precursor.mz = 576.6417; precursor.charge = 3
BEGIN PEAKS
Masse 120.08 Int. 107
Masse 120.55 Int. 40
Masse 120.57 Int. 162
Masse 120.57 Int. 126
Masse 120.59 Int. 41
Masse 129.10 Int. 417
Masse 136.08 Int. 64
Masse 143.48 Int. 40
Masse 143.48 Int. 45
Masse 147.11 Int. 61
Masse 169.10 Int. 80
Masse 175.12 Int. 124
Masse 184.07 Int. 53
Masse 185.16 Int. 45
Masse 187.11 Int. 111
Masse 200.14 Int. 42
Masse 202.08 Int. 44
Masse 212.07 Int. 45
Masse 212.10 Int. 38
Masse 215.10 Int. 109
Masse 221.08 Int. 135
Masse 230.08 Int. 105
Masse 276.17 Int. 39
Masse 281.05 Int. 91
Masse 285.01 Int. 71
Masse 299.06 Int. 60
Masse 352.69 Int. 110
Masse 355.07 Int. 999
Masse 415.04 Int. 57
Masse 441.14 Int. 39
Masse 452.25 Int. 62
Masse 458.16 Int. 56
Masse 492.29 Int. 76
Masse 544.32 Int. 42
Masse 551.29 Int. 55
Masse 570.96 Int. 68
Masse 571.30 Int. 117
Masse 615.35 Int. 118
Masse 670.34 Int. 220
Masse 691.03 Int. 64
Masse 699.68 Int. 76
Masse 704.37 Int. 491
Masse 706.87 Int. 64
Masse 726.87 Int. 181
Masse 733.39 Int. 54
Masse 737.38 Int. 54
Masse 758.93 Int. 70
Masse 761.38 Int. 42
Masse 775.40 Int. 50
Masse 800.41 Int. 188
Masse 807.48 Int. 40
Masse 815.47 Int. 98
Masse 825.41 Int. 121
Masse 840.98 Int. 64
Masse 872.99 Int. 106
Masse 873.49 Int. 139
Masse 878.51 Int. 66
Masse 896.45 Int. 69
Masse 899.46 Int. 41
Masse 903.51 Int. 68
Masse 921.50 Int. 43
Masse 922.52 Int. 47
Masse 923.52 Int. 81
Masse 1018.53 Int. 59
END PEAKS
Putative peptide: KFISAYDAKPDFVAR, probability 0.99
Modified residues: none | Formula: C81H122N20O22 | Order taken from the database: S4-Y6, P10-D11, F12-A14
Peak annotations:
ion	m/z
y1	175.12
y4	492.29
y6	704.37
y6++	352.69
y8	903.51
y8++	452.25
y9	1018.53
y12++	670.34
y13++	726.87
y14++	800.41
b2	276.17
b7	825.41
b8	896.45
prec-NH3+++	570.96
immonium F	120.08
immonium Y	136.08
prec-NH3+++ isotope	571.30

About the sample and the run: Peptides were generated by digestion with trypsin. Data were collected on Orbitrap Ascend.